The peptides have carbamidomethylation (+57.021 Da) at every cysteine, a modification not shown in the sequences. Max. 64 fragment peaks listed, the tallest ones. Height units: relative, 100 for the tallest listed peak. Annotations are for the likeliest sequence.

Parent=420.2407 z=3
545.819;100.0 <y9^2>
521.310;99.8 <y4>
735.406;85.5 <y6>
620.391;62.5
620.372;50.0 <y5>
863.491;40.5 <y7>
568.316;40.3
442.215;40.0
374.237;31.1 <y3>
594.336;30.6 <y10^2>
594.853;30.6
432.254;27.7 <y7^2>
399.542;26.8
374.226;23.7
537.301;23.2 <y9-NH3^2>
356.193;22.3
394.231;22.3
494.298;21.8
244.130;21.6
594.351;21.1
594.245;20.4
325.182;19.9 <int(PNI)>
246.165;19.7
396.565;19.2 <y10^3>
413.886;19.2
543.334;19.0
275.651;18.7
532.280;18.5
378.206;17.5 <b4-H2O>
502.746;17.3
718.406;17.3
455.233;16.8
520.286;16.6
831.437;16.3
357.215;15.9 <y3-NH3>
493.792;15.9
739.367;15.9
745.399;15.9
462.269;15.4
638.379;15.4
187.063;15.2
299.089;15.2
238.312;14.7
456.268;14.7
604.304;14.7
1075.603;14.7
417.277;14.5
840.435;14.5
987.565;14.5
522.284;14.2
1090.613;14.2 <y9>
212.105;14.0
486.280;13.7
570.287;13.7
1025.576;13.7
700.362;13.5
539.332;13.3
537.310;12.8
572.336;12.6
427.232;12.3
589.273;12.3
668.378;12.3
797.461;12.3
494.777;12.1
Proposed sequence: APNIKDVFNLK
ID confidence: confident
Modifications: none; Chemical formula: C58H95N15O16; Calculated monoisotopic mass: 1257.7081 Da; Error: -6.2 ppm; Backbone bonds with an ion: 7 of 10; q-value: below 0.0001; Protein: Uncharacterized protein (D1632_13190, A0A3M7L745); Residues: 332-342; Species: Chryseobacterium nematophagum; Neutral mass: 1257.700 Da

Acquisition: Derived from Chryseobacterium nematophagum. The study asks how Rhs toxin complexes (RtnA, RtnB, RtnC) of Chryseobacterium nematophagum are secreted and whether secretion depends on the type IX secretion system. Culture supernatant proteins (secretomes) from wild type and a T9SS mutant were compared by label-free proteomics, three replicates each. Overnight culture supernatants were filtered and proteins precipitated with TCA, then digested with trypsin by FASP. Peptides were run by nanoLC on a C18 Aurora column coupled to a timsTOF HT in DDA-PASEF mode. Experimental condition: material: culture supernatant (secreted proteins); genotype: wild type; time: overnight culture; extract: TCA precipitation. For digestion, trypsin was used. The measurements were made on timsTOF HT.